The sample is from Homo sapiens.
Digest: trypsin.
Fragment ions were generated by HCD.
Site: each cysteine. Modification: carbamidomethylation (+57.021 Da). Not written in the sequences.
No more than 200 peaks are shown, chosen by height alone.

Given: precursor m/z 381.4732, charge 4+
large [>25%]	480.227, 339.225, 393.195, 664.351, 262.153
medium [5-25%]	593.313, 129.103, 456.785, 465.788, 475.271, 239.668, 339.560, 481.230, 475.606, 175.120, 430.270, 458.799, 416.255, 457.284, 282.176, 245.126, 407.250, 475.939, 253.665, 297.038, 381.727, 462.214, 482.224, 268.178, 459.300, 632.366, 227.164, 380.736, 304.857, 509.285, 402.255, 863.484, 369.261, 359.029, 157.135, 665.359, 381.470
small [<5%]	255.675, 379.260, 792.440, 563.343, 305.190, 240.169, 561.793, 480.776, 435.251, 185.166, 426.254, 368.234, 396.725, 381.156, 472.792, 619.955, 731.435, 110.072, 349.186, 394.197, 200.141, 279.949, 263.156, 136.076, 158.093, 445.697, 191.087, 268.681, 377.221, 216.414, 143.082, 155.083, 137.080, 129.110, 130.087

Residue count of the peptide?
14 amino acid residues.

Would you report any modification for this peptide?
No, there is none to report.

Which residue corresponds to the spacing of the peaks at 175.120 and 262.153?
The spacing comes out at 87.033. That corresponds to serine (S), residue mass 87.032.

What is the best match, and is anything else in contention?
VLRHGPAKAISMSR [0.99]

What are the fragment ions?
y1 +R at 175.120; y2 +S at 262.153; y3 +M at 393.195; y4 +S at 480.227; y5 +I at 593.313; y6 +A at 664.351; y7 +K at 792.440; y7²⁺ at 396.725; y8 +A at 863.484; y9²⁺ +P at 480.776; y10²⁺ +G at 509.285; y13³⁺ +LRH at 475.271; b3 +VLR at 369.261; b4²⁺ +H at 253.665; b5 +G at 563.343; b5²⁺ at 282.176; b7 +PA at 731.435; b8²⁺ +K at 430.270; b9²⁺ +A at 465.788; y1-NH3 at 158.093; y2-NH3 at 245.126; y4-H2O at 462.214; b9-H2O²⁺ at 456.785; a2 at 185.166; precursor-NH3⁴⁺ at 377.221; int. GP at 155.083; int. AK at 200.141; int. PAKA at 368.234; imm(H) at 110.072; y2+i at 263.156; y3+i at 394.197; b9-H2O²⁺+i at 457.284; y13³⁺+i at 475.606; y13³⁺+2i at 475.939; y4+i at 481.230; y6+i at 665.359

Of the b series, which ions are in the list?
b3, b4, b5, b7, b8 and b9.

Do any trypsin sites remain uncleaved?
2 missed: after R3 and K8.